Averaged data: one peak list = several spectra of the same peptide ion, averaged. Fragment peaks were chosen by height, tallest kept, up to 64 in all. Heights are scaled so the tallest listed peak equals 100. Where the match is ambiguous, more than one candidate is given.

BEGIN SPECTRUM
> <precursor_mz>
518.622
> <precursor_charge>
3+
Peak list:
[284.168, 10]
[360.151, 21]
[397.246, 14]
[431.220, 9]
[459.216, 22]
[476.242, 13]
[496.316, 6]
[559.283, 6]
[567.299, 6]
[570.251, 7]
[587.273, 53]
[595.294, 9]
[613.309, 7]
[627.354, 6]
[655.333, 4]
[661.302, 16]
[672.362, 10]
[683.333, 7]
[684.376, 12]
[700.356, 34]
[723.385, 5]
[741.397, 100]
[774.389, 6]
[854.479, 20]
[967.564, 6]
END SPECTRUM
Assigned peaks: {"y2 +HK": 284.168, "y3 +L": 397.246, "y4 +V": 496.316, "y5 +M": 627.354, "y6 +G": 684.376, "y7 +G": 741.397, "y8 +I": 854.479, "y9 +L": 967.564, "b3 +PFD": 360.151, "b4 +V": 459.216, "b5 +Q": 587.273, "b6 +L": 700.356, "b5-NH3": 570.251, "b6-NH3": 683.333, "a4": 431.220, "a5": 559.283, "a6": 672.362}
Peptide call: PFDVQLIGGMVLHK
Confidence: near certain, 99%
PTMs: none

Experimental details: Source species: Zea mays. Fragmentation by CID.